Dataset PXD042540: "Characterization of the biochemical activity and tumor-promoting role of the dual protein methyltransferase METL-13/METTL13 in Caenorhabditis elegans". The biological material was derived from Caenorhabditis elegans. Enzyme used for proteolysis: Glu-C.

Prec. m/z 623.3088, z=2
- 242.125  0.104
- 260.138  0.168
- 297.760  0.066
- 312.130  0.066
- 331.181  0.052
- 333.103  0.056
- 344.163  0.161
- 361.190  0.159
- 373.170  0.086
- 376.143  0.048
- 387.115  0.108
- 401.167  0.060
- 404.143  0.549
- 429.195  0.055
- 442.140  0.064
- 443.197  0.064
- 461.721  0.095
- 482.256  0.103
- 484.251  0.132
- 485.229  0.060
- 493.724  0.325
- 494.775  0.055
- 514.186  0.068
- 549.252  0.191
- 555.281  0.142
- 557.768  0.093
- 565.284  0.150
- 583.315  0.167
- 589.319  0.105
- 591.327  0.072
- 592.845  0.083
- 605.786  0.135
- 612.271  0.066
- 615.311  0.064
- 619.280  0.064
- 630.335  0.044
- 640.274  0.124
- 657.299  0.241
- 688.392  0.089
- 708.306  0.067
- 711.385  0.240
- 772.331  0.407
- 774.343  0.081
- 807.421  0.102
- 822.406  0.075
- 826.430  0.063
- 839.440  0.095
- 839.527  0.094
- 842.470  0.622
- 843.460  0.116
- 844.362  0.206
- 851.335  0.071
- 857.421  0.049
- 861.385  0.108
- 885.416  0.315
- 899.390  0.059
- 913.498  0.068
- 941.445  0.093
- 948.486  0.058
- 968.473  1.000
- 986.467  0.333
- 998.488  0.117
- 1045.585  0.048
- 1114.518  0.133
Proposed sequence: M[Oxidation]NAAPGVDLTQL
Match probability: 0.99
Not ruled out: n/a
Precursor mass error: -3.2 ppm | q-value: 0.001 | Species: Homo sapiens | Measured neutral mass: 1244.603 Da | Cleavage: one end was not made by the enzyme
Fragment annotation: 589.319: y5; 640.274: b7-NH3; 657.299: b7; 688.392: y6; 772.331: b8; 842.470: y8; 857.421: a9; 885.416: b9; 913.498: y9; 986.467: b10; 1114.518: b11